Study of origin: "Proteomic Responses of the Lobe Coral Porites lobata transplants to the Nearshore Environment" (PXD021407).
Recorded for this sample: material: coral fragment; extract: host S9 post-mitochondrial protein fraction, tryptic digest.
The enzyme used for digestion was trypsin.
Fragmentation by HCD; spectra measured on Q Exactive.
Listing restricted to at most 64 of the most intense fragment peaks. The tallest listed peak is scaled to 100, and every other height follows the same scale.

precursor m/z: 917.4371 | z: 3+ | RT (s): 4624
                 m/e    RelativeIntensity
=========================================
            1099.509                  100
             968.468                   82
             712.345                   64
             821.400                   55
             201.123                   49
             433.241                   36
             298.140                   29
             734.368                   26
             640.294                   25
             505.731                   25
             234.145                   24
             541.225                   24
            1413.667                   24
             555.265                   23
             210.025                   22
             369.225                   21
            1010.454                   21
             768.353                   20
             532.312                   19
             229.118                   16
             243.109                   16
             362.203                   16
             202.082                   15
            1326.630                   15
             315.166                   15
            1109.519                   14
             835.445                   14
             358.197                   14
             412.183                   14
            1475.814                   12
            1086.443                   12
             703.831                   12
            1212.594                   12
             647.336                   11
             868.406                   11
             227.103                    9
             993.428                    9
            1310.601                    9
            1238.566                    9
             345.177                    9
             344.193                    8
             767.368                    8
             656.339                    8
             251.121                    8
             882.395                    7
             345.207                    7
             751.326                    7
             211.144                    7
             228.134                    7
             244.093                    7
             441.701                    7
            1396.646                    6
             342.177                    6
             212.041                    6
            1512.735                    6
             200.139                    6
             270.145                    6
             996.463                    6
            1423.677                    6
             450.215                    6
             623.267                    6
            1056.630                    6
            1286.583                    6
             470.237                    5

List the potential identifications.
DIPAENEVQNQVSNIMFSSDVAQSK (confident, 99%)

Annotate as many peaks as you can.
m/z 200.139: int(VQ-CO)
m/z 201.123: a2
m/z 202.082: int(SN)
m/z 211.144: int(IP)
m/z 228.134: int(VQ)
m/z 229.118: b2
m/z 234.145: y2
m/z 243.109: int(QN)
m/z 244.093: int(EN)
m/z 298.140: int(PAE)
m/z 315.166: y6-H2O++
m/z 342.177: int(VQN)
m/z 344.193: y3-H2O
m/z 345.177: y3-NH3
m/z 362.203: y3
m/z 412.183: int(PAEN)
m/z 433.241: y4
m/z 470.237: int(VQNQ)
m/z 532.312: y5
m/z 541.225: int(PAENE)
m/z 623.267: b6-NH3
m/z 640.294: b6
m/z 647.336: y6
m/z 734.368: y7
m/z 751.326: b7-H2O
m/z 821.400: y8
m/z 868.406: b8
m/z 968.468: y9
m/z 996.463: b9
m/z 1099.509: y10
m/z 1212.594: y11
m/z 1238.566: b11
m/z 1326.630: y12
m/z 1396.646: y13-NH3
m/z 1413.667: y13
m/z 1512.735: y14

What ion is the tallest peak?
The m/z 1099.509 peak is y10, meaning the last 10 residues (MFSSDVAQSK), charge 1+.

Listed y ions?
y2, y3, y4, y5, y6, y7, y8, y9, y10, y11, y12, y13 and y14.

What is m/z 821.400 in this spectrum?
The peak at m/z 821.400 belongs to y8, i.e. the last 8 residues (SSDVAQSK), charge 1+.

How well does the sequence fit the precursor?
Taking 917.4361 as the calculated m/z, the error equals +1.1 ppm.